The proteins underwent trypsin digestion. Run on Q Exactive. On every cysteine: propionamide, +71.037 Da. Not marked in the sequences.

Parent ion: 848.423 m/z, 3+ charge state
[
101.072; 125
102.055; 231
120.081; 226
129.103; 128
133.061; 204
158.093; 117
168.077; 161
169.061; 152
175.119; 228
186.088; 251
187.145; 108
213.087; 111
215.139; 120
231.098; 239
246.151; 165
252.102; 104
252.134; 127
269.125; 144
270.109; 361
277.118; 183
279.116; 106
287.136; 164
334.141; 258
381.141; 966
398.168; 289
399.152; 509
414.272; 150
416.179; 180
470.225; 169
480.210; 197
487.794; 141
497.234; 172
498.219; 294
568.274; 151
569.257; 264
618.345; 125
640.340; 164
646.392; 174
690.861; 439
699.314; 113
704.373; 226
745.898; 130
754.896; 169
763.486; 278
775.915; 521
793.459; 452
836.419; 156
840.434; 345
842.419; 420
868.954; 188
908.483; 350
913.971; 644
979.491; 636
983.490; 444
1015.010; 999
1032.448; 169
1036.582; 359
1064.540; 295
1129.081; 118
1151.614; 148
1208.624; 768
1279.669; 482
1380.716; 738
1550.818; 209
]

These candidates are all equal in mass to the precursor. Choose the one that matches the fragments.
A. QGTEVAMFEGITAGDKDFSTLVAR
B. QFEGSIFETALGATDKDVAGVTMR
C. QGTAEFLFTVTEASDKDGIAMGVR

A
The number of matched b and y ions is 21 for A, 1 for B and 4 for C.

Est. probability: 0.99
Marked peaks: y1 = 175.119; y6 = 646.392; y7 = 793.459; y8 = 908.483; y9 = 1036.582; y10 = 1151.614; y11 = 1208.624; y12 = 1279.669; y12++ = 640.340; y13 = 1380.716; y13++ = 690.861; y15 = 1550.818; y15++ = 775.915; y16++ = 840.434; y17++ = 913.971; y18++ = 979.491; y19++ = 1015.010; y20++ = 1064.540; b2 = 186.088; b3 = 287.136; b4 = 416.179; b2-H2O = 168.077; b2-NH3 = 169.061; b3-H2O = 269.125; b3-NH3 = 270.109; b4-H2O = 398.168; b4-NH3 = 399.152; b5-H2O = 497.234; b5-NH3 = 498.219; b6-H2O = 568.274; b6-NH3 = 569.257; b7-H2O = 699.314; b10-H2O = 1032.448; a1 = 101.072; a2 = 158.093; precursor-H2O+++ = 842.419; int IT-CO = 187.145; int TE-H2O = 213.087; int IT = 215.139; int TE = 231.098; int FE = 277.118; int MF = 279.116; int FEG = 334.141; E immonium = 102.055; F immonium = 120.081